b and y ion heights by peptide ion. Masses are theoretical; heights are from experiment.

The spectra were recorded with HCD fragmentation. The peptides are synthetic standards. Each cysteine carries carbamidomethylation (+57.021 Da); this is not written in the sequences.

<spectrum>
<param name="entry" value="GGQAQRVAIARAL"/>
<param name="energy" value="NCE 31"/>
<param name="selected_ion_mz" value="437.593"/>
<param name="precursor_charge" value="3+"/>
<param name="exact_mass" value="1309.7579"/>
<mzs>115.050 203.139 243.109 299.656 314.146 430.277 435.288 499.317 534.835 543.361 554.820 598.865 614.398 627.375 713.467</mzs>
<intensities>130 40 50 20 10 40 90 290 999 120 40 280 130 20 40</intensities>
<annotation>"b2" "y2" "b3" "b6^2" "b4" "y4" "y8^2" "y9^2" "y10^2" "y5" "b11^2" "y11^2" "y6" "y12^2" "y7"</annotation>
</spectrum>

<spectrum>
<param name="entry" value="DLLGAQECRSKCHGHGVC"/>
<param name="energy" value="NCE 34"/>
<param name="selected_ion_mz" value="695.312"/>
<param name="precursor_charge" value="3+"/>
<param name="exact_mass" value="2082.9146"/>
<mzs>179.048 229.118 278.117 335.138 342.202 399.224 472.197 529.219 599.272 666.278 679.287 743.808 807.838 843.356 871.867 875.399 903.910 928.409 953.444 1041.435</mzs>
<intensities>400 769 40 50 50 50 150 150 20 90 100 80 120 150 999 20 10 410 20 20</intensities>
<annotation>"y1" "b2" "y2" "y3" "b3" "b4" "y4" "y5" "y10^2" "y6" "y11^2" "y12^2" "y13^2" "y14^2" "y15^2" "b15^2" "b16^2" "y16^2" "b17^2" "y9"</annotation>
</spectrum>

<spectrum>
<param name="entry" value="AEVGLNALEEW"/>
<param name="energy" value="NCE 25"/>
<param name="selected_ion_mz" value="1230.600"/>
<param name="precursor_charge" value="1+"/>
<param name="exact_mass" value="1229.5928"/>
<mzs>300.155 334.140 357.177 463.182 470.261 576.266 584.304 647.304 655.341 761.346 768.425 874.430 897.468 931.452 1026.510 1030.520</mzs>
<intensities>50 40 80 50 130 50 260 70 999 220 689 60 689 110 849 200</intensities>
<annotation>"b3" "y2" "b4" "y3" "b5" "y4" "b6" "y5" "b7" "y6" "b8" "y7" "b9" "y8" "b10" "y9"</annotation>
</spectrum>

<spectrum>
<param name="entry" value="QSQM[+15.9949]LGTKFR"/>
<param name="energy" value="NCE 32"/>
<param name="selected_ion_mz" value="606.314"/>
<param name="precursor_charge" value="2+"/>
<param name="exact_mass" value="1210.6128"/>
<mzs>175.119 216.098 322.187 344.156 361.221 434.739 450.282 491.192 498.768 542.284 551.330 604.276 608.352 721.436 868.471 996.530 1037.508 1083.562</mzs>
<intensities>234 140 203 47 31 78 156 31 94 187 187 16 999 484 219 156 31 62</intensities>
<annotation>"y1" "b2" "y2" "b3" "y6^2" "y7^2" "y3" "b4" "y8^2" "y9^2" "y4" "b5" "y5" "y6" "y7" "y8" "b9" "y9"</annotation>
</spectrum>

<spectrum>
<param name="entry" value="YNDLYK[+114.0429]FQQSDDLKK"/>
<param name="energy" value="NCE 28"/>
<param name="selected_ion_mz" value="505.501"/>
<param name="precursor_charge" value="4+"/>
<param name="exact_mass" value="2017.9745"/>
<mzs>147.113 194.650 252.163 275.208 278.114 353.193 370.193 388.292 393.140 417.222 450.905 481.251 503.319 506.225 542.954 554.785 581.297 618.346 619.311 669.288 675.854 705.378 757.386 813.928 833.436 871.441 911.426 961.495 1108.563</mzs>
<intensities>390 150 70 150 470 150 80 140 719 170 130 290 230 480 110 999 110 300 270 210 529 609 789 220 519 90 150 90 90</intensities>
<annotation>"y1" "y3^2" "y4^2" "y2" "b2" "y6^2" "y9^3" "y3" "b3" "y7^2" "y10^3" "y8^2" "y4" "b4" "y12^3" "y9^2" "y13^3" "y5" "y14^3" "b5" "y10^2" "y6" "y11^2" "y12^2" "y7" "y13^2" "b6" "y8" "y9"</annotation>
</spectrum>

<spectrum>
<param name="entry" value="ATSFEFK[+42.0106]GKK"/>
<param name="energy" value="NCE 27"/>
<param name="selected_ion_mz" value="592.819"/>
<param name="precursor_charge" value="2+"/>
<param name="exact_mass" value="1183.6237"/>
<mzs>147.113 173.092 260.124 332.229 463.261 502.335 506.777 557.301 649.403 778.446 853.409 910.430 925.514 1012.546 1038.526</mzs>
<intensities>360 280 40 170 180 70 999 619 370 549 50 40 320 719 150</intensities>
<annotation>"y1" "b2" "b3" "y3" "y7^2" "y4" "y8^2" "y9^2" "y5" "y6" "b7" "b8" "y7" "y8" "b9"</annotation>
</spectrum>

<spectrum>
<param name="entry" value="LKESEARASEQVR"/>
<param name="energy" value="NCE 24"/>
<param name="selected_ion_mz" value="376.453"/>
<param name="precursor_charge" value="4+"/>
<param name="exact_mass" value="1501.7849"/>
<mzs>137.597 175.119 201.627 229.634 242.186 272.152 274.187 294.155 295.831 324.842 345.182 367.856 371.229 402.246 407.725 421.209 423.233 443.243 458.752 463.908 486.759 523.273 531.289 551.280 566.789 587.304 615.310 618.321 631.310 689.358</mzs>
<intensities>20 420 20 20 180 20 999 50 20 30 20 20 100 569 60 30 80 150 739 569 440 100 30 360 150 40 60 20 230 20</intensities>
<annotation>"y2^2" "y1" "y3^2" "b4^2" "b2" "b7^3" "y2" "b5^2" "b8^3" "b9^3" "y6^2" "b10^3" "b3" "y3" "b7^2" "y11^3" "y7^2" "b8^2" "y8^2" "y12^3" "b9^2" "y9^2" "y4" "b10^2" "y10^2" "b5" "b11^2" "y5" "y11^2" "y6"</annotation>
</spectrum>

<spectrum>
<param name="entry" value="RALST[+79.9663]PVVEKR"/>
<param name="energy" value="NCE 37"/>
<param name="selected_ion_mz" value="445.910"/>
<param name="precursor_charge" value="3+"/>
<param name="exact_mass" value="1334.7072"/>
<mzs>175.119 228.146 266.166 303.214 341.230 364.227 428.262 432.257 531.325 630.393 727.446</mzs>
<intensities>460 180 60 549 260 70 70 430 999 480 100</intensities>
<annotation>"y1" "b2" "y4^2" "y2" "b3" "y6^2" "b4" "y3" "y4" "y5" "y6"</annotation>
</spectrum>

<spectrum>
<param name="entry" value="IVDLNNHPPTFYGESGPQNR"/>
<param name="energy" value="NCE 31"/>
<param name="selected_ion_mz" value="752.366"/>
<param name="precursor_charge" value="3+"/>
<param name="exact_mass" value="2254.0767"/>
<mzs>175.119 213.160 257.640 286.151 289.162 328.187 329.667 417.220 504.231 514.273 551.288 571.295 658.327 676.815 725.341 734.865 787.369 793.871 806.416 844.391 850.892 871.413 903.468 907.914 964.456 1007.454 1021.969 1071.504 1101.569 1154.522 1248.637 1255.570 1352.623 1411.700 1449.676</mzs>
<intensities>148 454 125 23 57 352 45 45 23 284 45 397 647 45 806 23 216 91 148 851 57 68 23 91 250 340 999 238 102 125 114 57 238 45 840</intensities>
<annotation>"y1" "b2" "y4^2" "y5^2" "y2" "b3" "y6^2" "y3" "y9^2" "y4" "b10^2" "y5" "y6" "y12^2" "y13^2" "b13^2" "y7" "y14^2" "b7" "y8" "y15^2" "b16^2" "b8" "y16^2" "y17^2" "y9" "y18^2" "y19^2" "b10" "y10" "b11" "y11" "y12" "b12" "y13"</annotation>
</spectrum>

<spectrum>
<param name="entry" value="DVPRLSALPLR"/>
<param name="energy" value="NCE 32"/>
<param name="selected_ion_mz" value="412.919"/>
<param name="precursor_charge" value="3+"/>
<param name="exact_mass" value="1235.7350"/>
<mzs>175.119 193.132 215.103 288.203 385.256 463.301 498.340 511.827 569.377 656.409 739.410 769.493</mzs>
<intensities>90 30 40 10 140 20 20 999 10 30 40 40</intensities>
<annotation>"y1" "y3^2" "b2" "y2" "y3" "y8^2" "y4" "y9^2" "y5" "y6" "b7" "y7"</annotation>
</spectrum>

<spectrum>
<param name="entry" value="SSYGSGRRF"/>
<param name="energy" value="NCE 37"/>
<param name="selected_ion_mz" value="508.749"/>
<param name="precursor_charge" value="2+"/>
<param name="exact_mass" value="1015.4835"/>
<mzs>175.071 322.187 340.185 395.156 421.717 426.210 465.233 679.363 695.311 842.427</mzs>
<intensities>899 300 300 200 599 999 599 599 300 200</intensities>
<annotation>"b2" "y2" "y6^2" "b4" "y7^2" "b8^2" "y8^2" "y6" "b7" "y7"</annotation>
</spectrum>

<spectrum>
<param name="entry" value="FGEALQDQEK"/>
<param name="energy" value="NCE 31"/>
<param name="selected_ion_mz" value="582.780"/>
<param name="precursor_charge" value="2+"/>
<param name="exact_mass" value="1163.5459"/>
<mzs>147.113 205.097 276.155 324.153 334.140 380.695 404.214 405.177 416.214 480.735 518.261 519.241 646.320 647.299 760.384 831.421 960.463 1017.485</mzs>
<intensities>130 849 90 30 490 30 150 290 20 20 50 549 20 679 879 999 360 849</intensities>
<annotation>"y1" "b2" "y2" "y5^2" "b3" "y6^2" "y3" "b4" "y7^2" "y8^2" "b5" "y4" "b6" "y5" "y6" "y7" "y8" "y9"</annotation>
</spectrum>

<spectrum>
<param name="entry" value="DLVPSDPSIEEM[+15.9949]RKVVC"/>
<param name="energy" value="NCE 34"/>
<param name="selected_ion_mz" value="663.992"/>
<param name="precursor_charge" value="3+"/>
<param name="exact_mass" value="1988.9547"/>
<mzs>179.048 229.118 278.117 328.187 377.185 505.280 590.297 633.813 682.339 739.853 783.369 808.417 831.895 881.429 937.459 1066.502</mzs>
<intensities>330 999 100 100 10 10 10 20 380 60 70 20 290 20 20 30</intensities>
<annotation>"y1" "b2" "y2" "b3" "y3" "y4" "y9^2" "y10^2" "y11^2" "y12^2" "y13^2" "y6" "y14^2" "y15^2" "y7" "y8"</annotation>
</spectrum>

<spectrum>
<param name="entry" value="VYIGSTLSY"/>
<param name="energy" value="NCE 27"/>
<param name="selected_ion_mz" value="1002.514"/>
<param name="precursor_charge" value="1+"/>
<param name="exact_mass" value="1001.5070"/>
<mzs>182.081 263.139 269.113 376.223 382.197 433.245 483.245 520.277 570.277 621.324 627.298 734.408 740.383 821.440 903.446</mzs>
<intensities>39 999 363 493 182 597 130 221 78 714 246 389 623 208 65</intensities>
<annotation>"y1" "b2" "y2" "b3" "y3" "b4" "y4" "b5" "y5" "b6" "y6" "b7" "y7" "b8" "y8"</annotation>
</spectrum>